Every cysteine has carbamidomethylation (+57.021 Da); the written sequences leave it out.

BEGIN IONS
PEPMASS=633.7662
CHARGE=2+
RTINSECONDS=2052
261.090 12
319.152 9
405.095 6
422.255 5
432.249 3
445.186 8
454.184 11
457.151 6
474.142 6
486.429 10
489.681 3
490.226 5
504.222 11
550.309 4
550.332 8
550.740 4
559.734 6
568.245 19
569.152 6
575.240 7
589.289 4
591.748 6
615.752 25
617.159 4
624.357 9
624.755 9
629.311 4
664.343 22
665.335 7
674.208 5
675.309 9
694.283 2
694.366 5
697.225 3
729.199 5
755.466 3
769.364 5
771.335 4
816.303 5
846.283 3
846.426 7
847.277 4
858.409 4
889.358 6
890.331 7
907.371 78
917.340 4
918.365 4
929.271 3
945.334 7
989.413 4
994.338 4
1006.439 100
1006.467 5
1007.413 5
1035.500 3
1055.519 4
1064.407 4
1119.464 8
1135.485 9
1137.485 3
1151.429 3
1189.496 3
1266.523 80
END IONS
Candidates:
1. MEVY(+79.97)NEFVR - 0.99
Elemental formula: C53H80N13O19PS
Monoisotopic mass: 1265.5152 Da
Error: +2.1 ppm
Intensity explained: 58%
Taxon: Homo sapiens
Neutral mass: 1265.518 Da
Residues the ladder does not order: N5-E6, F7-R9
Explained peaks:
261.090: b2
445.186: y6-H2O++
454.184: y6++
457.151: internal VY(+79.97)N
559.734: y8-NH3++
568.245: y8++
624.755: precursor-H2O++
664.343: y5
846.283: b6
889.358: y6-H2O
907.371: y6
989.413: y7-NH3
1006.439: y7
1135.485: y8
1266.523: precursor

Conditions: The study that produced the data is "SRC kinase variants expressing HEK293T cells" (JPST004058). Sample species: Homo sapiens. The sample: strain: HEK293T; material: cell lysate; extract: TiO2 phosphopeptide enrichment. Protein cleavage by trypsin.